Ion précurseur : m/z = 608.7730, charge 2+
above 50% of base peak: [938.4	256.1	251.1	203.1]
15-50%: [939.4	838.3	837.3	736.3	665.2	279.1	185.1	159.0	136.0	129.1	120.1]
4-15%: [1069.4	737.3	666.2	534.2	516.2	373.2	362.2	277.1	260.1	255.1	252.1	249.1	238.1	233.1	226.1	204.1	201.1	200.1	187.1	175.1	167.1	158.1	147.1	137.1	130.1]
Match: FMTTAMYDAR(+10.01) (0.99)
Modified residues: a heavy SILAC label on R10
Calculated monoisotopic mass: 1215.5292 Da
Error: +1.9 ppm
Explained intensity: 59%
Bond coverage: 8 of 9
From protein: Regulator of nonsense transcripts 1 (UPF1, Q92900)
Location: 940-949
Protein's organism: Homo sapiens
Measured neutral mass: 1215.531 Da
Stretches of unproven order: Y7-D8
Explained peaks:
y_2: 256.1
y_8: 938.4
a_2: 251.1
Imm-Y: 136.0
y_6: 736.3
y_7: 837.3
y_1: 185.1
y_8 13C: 939.4
y_5: 665.2
b_2: 279.1
y_7 13C: 838.3
y_4: 534.2
y_6 13C: 737.3
y_2-18: 238.1
y_5 13C: 666.2
y_1-18: 167.1
y_9: 1069.4
b_3-18: 362.2
y_4-18: 516.2

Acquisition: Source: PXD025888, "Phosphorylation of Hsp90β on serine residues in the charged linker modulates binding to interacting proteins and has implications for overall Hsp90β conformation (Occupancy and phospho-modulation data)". The sample was prepared from Homo sapiens. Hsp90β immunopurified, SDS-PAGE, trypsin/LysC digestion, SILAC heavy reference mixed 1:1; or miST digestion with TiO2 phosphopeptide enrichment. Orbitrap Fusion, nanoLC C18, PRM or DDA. Spectra were acquired on Orbitrap Fusion. MS2 resolution: low (0.5 m/z tolerance).